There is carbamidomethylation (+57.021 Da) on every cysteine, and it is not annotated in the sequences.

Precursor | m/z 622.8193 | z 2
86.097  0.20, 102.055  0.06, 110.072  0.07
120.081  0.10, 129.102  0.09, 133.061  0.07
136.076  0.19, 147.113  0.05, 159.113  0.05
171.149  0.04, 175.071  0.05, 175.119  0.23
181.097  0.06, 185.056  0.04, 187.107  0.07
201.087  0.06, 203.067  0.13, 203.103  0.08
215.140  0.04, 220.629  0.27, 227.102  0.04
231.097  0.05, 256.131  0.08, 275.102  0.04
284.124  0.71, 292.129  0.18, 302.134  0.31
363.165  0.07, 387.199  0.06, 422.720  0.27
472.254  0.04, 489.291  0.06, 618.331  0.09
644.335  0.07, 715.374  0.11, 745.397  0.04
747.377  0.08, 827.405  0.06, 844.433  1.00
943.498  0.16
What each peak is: [(175.119, "y1 +R"), (489.291, "y3 +WK"), (618.331, "y4 +E"), (747.377, "y5 +E"), (844.433, "y6 +P"), (422.720, "y6^2+"), (943.498, "y7 +V"), (472.254, "y7^2+"), (203.067, "b2 +DS"), (302.134, "b3 +V"), (827.405, "y6-NH3"), (185.056, "b2-H2O"), (284.124, "b3-H2O"), (175.071, "a2"), (159.113, "int(SV-CO)"), (187.107, "int(SV)"), (227.102, "int(PE)"), (102.055, "imm E")]
Hits:
#1 DSVVPEEWKR, probability 99%
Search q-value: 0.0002 | Taxon: Toxoplasma gondii | Residues whose order the peaks leave open: D1-S2, W8-K9

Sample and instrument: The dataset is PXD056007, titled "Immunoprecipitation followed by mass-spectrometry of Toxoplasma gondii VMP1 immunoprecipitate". Taxon: Toxoplasma gondii RH. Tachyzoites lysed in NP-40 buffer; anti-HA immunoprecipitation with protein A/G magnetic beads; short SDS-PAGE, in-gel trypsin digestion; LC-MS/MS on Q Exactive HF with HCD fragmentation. Proteins were cut into peptides with trypsin. Instrument: Q Exactive HF (fragmentation by HCD).